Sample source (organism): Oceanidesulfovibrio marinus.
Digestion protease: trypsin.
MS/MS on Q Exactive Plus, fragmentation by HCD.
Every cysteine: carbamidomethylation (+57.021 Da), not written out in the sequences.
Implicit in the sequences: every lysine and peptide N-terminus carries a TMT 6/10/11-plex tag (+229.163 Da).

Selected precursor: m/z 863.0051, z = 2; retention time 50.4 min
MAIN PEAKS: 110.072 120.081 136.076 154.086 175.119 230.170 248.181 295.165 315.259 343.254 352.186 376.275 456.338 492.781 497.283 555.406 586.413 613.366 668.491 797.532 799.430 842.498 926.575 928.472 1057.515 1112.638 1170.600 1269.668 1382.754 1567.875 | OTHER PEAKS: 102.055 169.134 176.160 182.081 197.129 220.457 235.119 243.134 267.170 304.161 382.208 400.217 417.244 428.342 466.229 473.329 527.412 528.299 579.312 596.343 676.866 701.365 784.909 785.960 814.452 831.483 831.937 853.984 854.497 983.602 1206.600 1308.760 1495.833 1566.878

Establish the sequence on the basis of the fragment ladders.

With m/z 863.0051 and charge 2+, the precursor has a neutral mass of 1723.996 Da.

The y ladder begins at 19.018 (water plus a proton) and is read from the C-terminus:
y1 175.119: +156.101 = R
y2 304.161: +129.042 = E
y3 417.244: +113.083 = L/I
y5 613.366: +196.122 = a gap consistent with P + V
y 799.430: +186.064 = a gap consistent with W, or A + D, or E + G
y 928.472: +129.042 = E
y 1057.515: +129.043 = E
y 1170.600: +113.085 = L/I
y 1269.668: +99.068 = V
y 1382.754: +113.086 = L/I
Interval from the last y ion to the full peptide (MH+): 342.25 = L/I with the terminal +229.16

Reading the b ions from the N-terminus, with a proton (1.007) as the start:
b1 343.254: +342.247 = L/I with the terminal +229.16
b2 456.338: +113.084 = L/I
b3 555.406: +99.068 = V
b4 668.491: +113.085 = L/I
b5 797.532: +129.041 = E
b6 926.575: +129.043 = E
b7 983.602: +57.027 = G
b8 1112.638: +129.036 = E
b10 1308.760: +196.122 = a gap consistent with P + V
MH+ - H2O - last b ion: 398.23 = a gap, not read here

Together the steps give LLVLEEGE[196.122]LER, with each open stretch written as its mass. I and L are not distinguished.

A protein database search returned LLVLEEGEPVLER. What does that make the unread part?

196.122 = PV (calculated 196.121)
Total: 1723.992 Da calculated, 1723.996 Da from the precursor.

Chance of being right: 0.99
Peak identities:
- imm(E), 102.055
- internal PV-CO, 169.134
- y1, 175.119
- internal PV, 197.129
- cleaved tag, 230.170
- internal LE, 243.134
- y2, 304.161
- a1, 315.259
- b1, 343.254
- y7++, 400.217
- y3, 417.244
- a2, 428.342
- b2, 456.338
- a3, 527.412
- b3, 555.406
- y5-NH3, 596.343
- y5, 613.366
- b4, 668.491
- b5, 797.532
- y7, 799.430
- precursor-NH3++, 854.497
- b6, 926.575
- y8, 928.472
- b7, 983.602
- y9, 1057.515
- b8, 1112.638
- y10, 1170.600
- y11, 1269.668
- b10, 1308.760
- y12, 1382.754